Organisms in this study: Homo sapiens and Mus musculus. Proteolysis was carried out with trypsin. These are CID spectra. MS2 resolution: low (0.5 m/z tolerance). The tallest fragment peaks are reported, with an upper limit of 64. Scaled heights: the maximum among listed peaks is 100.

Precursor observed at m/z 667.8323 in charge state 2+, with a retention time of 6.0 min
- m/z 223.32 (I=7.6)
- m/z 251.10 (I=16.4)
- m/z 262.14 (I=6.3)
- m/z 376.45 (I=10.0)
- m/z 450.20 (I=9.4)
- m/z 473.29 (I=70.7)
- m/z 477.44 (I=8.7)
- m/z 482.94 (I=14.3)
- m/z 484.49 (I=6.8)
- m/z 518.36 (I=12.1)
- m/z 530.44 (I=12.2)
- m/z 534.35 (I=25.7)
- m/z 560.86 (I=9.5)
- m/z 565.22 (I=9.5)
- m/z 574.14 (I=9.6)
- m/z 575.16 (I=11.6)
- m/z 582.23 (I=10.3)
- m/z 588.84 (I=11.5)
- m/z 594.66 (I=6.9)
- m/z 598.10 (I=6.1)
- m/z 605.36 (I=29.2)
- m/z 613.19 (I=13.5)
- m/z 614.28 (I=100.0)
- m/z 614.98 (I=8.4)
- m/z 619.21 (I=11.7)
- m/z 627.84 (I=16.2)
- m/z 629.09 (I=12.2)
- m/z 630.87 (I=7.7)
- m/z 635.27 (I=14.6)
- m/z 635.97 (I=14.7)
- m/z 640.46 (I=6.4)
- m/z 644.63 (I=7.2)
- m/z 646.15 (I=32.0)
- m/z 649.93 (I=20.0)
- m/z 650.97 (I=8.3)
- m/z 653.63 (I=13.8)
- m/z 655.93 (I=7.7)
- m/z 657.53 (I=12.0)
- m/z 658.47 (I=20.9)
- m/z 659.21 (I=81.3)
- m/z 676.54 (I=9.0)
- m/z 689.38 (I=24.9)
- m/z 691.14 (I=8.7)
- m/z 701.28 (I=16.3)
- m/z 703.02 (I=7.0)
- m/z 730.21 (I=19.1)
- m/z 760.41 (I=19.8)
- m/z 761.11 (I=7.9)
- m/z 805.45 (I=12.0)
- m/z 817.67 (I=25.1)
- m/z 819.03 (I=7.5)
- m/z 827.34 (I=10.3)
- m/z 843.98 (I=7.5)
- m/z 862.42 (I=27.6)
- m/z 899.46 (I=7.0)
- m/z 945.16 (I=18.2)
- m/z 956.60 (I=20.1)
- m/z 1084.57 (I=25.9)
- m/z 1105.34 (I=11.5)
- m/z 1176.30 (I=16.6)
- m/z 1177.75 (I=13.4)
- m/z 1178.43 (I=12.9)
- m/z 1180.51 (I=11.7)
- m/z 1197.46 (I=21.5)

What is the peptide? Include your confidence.
M(ox)NQQGADTPK(tmt)
Conf.: 0.99

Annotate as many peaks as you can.
ion	m/z
b2	262.14
y1	376.45
y2	473.29
b4	518.36
y3	574.14
b5	575.16
y9^2+	594.66
b6	646.15
parent-H2O^2+	659.21
y4	689.38
y5	760.41
b7	761.11
y6	817.67
b8	862.42

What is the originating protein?
SEC14-like protein 2 (Sec14l2, Q99J08, Mus musculus), residues 394 to 403.

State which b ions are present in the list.
b2, b4, b5, b6, b7 and b8.

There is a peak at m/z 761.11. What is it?
m/z 761.11 represents b7, namely the first 7 residues (MNQQGAD), charge 1+.